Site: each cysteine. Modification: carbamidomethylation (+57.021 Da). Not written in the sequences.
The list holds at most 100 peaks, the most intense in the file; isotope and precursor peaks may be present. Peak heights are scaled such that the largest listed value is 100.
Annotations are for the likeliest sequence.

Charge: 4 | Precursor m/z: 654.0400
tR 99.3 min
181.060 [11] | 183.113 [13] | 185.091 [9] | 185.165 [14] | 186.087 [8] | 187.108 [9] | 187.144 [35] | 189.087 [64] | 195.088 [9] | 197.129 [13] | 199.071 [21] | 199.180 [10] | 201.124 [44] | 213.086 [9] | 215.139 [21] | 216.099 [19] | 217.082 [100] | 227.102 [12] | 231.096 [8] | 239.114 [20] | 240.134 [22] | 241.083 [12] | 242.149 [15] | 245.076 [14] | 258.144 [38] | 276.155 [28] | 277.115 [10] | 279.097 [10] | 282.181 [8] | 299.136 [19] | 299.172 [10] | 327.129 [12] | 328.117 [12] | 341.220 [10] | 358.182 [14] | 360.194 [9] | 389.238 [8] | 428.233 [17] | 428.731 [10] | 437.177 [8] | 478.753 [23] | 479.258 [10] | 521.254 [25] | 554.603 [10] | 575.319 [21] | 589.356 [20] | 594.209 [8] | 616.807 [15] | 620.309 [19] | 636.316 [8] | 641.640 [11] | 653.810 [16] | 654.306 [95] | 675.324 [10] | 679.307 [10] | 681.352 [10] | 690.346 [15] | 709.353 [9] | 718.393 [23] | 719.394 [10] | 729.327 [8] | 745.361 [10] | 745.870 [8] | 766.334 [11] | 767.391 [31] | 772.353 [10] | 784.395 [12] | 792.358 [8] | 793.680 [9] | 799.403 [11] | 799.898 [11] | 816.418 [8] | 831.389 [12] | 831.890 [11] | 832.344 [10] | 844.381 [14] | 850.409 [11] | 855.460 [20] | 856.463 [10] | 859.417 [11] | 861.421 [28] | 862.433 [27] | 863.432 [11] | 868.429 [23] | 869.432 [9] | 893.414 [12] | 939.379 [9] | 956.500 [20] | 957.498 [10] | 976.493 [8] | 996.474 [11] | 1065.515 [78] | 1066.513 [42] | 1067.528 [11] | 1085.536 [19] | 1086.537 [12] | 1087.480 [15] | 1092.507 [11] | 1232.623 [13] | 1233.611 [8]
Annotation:
276.155 → y2 +EK
389.238 → y3 +L
589.356 → y5 +SL
718.393 → y6 +E
855.460 → y7 +H
428.233 → y7²⁺
956.500 → y8 +T
478.753 → y8²⁺
1085.536 → y9 +E
1232.623 → y10 +F
616.807 → y10²⁺
690.346 → y11²⁺ +F
784.395 → y13²⁺ +ST
893.414 → y15²⁺ +AM[Oxidation]
641.640 → y16³⁺ +H
675.324 → y17³⁺ +T
217.082 → b2 +TD
258.144 → y2-H2O
681.352 → y11-H2O²⁺
861.421 → y15-CH4SO²⁺
199.071 → b2-H2O
328.117 → b3-H2O
939.379 → b16-H2O²⁺
189.087 → a2
428.731 → y7²⁺ 13C
479.258 → y8²⁺ 13C
719.394 → y6 13C
856.463 → y7 13C
957.498 → y8 13C
1086.537 → y9 13C
Rank 1: TDEEDTHAM[Oxidation]STFFETHESLLEK
Reliability: confident
PTMs: oxidation on M9; Monoisotopic mass: 2612.1224 Da; Explained intensity: 36%; Measured neutral mass: 2612.131 Da; Stretches of unproven order: T1-D2, E3-D5, A8-M9, S10-T11, S18-L19, E21-K22

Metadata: The study covers Caenorhabditis elegans and Homo sapiens. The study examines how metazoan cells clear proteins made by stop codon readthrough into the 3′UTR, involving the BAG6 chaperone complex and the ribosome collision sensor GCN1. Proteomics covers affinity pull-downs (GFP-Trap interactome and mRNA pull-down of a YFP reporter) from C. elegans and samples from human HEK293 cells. The sample was digested using trypsin. Setup: Q Exactive HF, HCD.